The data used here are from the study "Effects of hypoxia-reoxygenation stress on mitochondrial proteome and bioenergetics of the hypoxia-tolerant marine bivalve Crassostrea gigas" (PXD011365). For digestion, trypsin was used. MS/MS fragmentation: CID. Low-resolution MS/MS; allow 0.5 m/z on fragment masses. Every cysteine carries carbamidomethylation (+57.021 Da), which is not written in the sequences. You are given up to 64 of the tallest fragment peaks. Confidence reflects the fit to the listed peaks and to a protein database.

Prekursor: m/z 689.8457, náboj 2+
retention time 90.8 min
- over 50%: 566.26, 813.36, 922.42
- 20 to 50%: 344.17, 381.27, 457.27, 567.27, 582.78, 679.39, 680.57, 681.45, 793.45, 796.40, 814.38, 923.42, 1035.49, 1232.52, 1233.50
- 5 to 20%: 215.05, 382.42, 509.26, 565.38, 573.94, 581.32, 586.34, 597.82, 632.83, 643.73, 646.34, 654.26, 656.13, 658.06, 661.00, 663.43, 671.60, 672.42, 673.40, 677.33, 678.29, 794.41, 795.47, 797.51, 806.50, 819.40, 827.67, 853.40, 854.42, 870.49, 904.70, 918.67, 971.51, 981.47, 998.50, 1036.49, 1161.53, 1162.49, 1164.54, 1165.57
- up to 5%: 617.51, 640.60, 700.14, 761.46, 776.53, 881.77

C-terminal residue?
That is lysine (K).

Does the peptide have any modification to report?
No, nothing to report.

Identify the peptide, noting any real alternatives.
DVEIENIGQYAK - high

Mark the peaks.
381.27 y(3), 509.26 y(4), 566.26 y(5), 679.39 y(6), 793.45 y(7), 922.42 y(8), 1035.49 y(9), 1164.54 y(10), 582.78 y(10) 2+, 215.05 b(2), 344.17 b(3), 457.27 b(4), 586.34 b(5), 813.36 b(7), 870.49 b(8), 998.50 b(9), 1161.53 b(10), 1232.52 b(11), 776.53 y(7)-NH3, 573.94 y(10)-H2O 2+, 796.40 b(7)-NH3, 853.40 b(8)-NH3, 981.47 b(9)-NH3, 382.42 y(3) iso1, 567.27 y(5) iso1, 794.41 y(7) iso1, 797.51 b(7)-NH3 iso1, 814.38 b(7) iso1, 854.42 b(8)-NH3 iso1, 923.42 y(8) iso1, 1036.49 y(9) iso1, 1165.57 y(10) iso1

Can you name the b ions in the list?
b2, b3, b4, b5, b7, b8, b9, b10 and b11.